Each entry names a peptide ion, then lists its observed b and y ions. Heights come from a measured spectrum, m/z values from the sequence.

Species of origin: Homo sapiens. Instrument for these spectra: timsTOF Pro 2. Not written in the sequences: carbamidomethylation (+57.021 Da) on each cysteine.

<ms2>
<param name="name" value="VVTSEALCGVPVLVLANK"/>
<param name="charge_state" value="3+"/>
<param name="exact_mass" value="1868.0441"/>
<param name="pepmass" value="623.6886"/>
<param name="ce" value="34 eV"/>
<masses>427.279 445.277 516.266 587.304 657.429 700.388 785.437 853.551 885.495 917.440 952.619 1282.755 1325.713</masses>
<heights>1000 673 586 273 813 820 300 626 260 513 360 280 60</heights>
<annotation>"y8++" "y4" "b5" "b6" "y6" "b7" "y15++" "y8" "y17++" "b9" "y9" "y12" "b13"</annotation>
</ms2>

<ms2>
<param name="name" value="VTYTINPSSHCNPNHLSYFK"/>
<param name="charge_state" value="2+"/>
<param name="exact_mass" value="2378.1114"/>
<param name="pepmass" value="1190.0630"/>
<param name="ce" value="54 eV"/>
<masses>465.234 544.277 578.318 657.361 794.420 908.462 1005.515 1119.558 1260.568 1279.589 1416.648</masses>
<heights>626 740 488 1000 772 846 626 342 244 471 569</heights>
<annotation>"b4" "y4" "b5" "y5" "y6" "y7" "y8" "y9" "b11" "y10" "y11"</annotation>
</ms2>

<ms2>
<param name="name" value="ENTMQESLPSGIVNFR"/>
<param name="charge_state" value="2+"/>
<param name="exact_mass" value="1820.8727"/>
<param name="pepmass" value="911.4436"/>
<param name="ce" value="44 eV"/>
<masses>345.140 436.230 476.181 535.299 604.240 733.282 889.489 1002.573 1089.605 1218.648 1346.706</masses>
<heights>1000 895 471 748 610 488 780 927 504 382 610</heights>
<annotation>"b3" "y3" "b4" "y4" "b5" "b6" "y8" "y9" "y10" "y11" "y12"</annotation>
</ms2>

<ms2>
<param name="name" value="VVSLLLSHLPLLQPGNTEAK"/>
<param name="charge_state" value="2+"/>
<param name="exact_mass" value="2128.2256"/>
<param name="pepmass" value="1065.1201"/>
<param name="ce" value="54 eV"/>
<masses>399.260 562.283 712.460 716.357 844.416 849.519 962.603 1167.637 1285.824 1413.883</masses>
<heights>481 1000 764 896 679 236 858 727 490 953</heights>
<annotation>"b4" "y5" "b7" "y7" "y8" "b8" "b9" "y11" "b12" "b13"</annotation>
</ms2>

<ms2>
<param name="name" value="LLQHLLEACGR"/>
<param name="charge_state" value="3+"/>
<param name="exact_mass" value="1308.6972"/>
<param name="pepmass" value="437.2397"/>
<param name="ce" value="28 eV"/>
<masses>392.171 463.208 478.243 492.293 592.251 598.814 605.377 705.335 718.461 818.419 918.541 955.478 1196.620</masses>
<heights>402 512 550 684 598 397 751 1000 498 617 316 411 43</heights>
<annotation>"y3" "y4" "y8++" "b4" "y5" "y10++" "b5" "y6" "b6" "y7" "b8" "y8" "y10"</annotation>
</ms2>

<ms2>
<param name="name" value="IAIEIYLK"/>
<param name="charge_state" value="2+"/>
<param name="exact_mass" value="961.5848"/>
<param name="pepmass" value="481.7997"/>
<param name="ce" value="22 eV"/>
<masses>423.260 427.255 536.344 540.339 665.387 703.403 778.471 816.487 849.508</masses>
<heights>74 169 198 106 297 150 558 139 1000</heights>
<annotation>"y3" "b4" "y4" "b5" "y5" "b6" "y6" "b7" "y7"</annotation>
</ms2>

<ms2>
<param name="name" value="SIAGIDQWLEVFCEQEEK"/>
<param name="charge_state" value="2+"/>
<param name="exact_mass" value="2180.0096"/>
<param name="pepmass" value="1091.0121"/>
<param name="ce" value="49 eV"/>
<masses>201.123 329.182 405.198 442.266 557.293 685.352 822.330 871.431 969.398 984.515 1068.467 1113.557 1197.509 1310.593</masses>
<heights>564 665 295 546 300 339 242 48 1000 40 291 392 282 167</heights>
<annotation>"b2" "b4" "y3" "b5" "b6" "b7" "y6" "b8" "y7" "b9" "y8" "b10" "y9" "y10"</annotation>
</ms2>

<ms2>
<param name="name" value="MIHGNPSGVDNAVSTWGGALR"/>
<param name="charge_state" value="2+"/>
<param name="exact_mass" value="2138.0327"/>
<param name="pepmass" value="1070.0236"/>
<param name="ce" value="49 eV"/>
<masses>359.240 416.262 439.212 553.255 794.361 847.442 893.430 1008.457 1122.500 1131.591 1586.792</masses>
<heights>167 486 708 597 361 326 792 625 1000 354 188</heights>
<annotation>"y3" "y4" "b4" "b5" "b8" "y8" "b9" "b10" "b11" "y11" "y16"</annotation>
</ms2>

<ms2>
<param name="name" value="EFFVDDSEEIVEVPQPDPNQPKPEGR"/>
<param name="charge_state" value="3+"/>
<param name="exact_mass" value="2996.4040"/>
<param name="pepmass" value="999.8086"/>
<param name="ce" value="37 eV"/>
<masses>458.236 617.812 683.383 730.368 893.958 1022.538 1079.542 1123.058 1180.572 1238.085 1361.154 1434.688</masses>
<heights>1000 964 340 879 489 936 333 716 503 646 376 553</heights>
<annotation>"y4" "y11++" "y6" "y13++" "y16++" "y9" "y19++" "y20++" "y21++" "y22++" "y24++" "y25++"</annotation>
</ms2>

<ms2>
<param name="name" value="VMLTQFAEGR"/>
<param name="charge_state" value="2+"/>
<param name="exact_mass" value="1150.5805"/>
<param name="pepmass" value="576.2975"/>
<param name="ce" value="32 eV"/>
<masses>361.183 432.220 573.307 579.289 707.347 808.395 920.455 921.479 977.476</masses>
<heights>1000 929 740 788 567 819 866 488 449</heights>
<annotation>"y3" "y4" "b5" "y5" "y6" "y7" "b8" "y8" "b9"</annotation>
</ms2>

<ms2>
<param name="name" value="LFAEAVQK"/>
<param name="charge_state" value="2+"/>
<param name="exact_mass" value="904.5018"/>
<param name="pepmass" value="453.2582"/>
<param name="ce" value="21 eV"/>
<masses>261.160 275.171 332.197 374.240 445.277 461.239 532.277 574.320 631.345 645.357 759.404 792.425</masses>
<heights>164 138 87 149 156 213 118 239 163 1000 111 444</heights>
<annotation>"b2" "y2" "b3" "y3" "y4" "b4" "b5" "y5" "b6" "y6" "b7" "y7"</annotation>
</ms2>

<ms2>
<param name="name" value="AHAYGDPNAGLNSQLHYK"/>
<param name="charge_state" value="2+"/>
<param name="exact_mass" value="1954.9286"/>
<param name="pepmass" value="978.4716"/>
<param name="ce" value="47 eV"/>
<masses>209.103 443.204 560.319 615.252 889.453 897.385 1002.537 1059.558 1067.490 1130.595 1341.691</masses>
<heights>1000 701 796 796 299 381 313 599 61 571 381</heights>
<annotation>"b2" "b4" "y4" "b6" "y7" "b9" "y8" "y9" "b11" "y10" "y12"</annotation>
</ms2>

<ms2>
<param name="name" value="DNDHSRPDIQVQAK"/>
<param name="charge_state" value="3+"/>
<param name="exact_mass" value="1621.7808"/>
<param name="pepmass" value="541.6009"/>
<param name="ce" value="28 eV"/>
<masses>445.277 469.192 482.163 525.734 527.804 571.320 589.763 639.297 639.849 697.363 703.326 898.499 1050.460 1178.518 1277.587</masses>
<heights>511 583 211 617 86 658 391 1000 334 500 425 233 192 263 214</heights>
<annotation>"y4" "b8++" "b4" "b9++" "y9++" "y10++" "b10++" "b11++" "y11++" "y12++" "b12++" "y8" "b9" "b10" "b11"</annotation>
</ms2>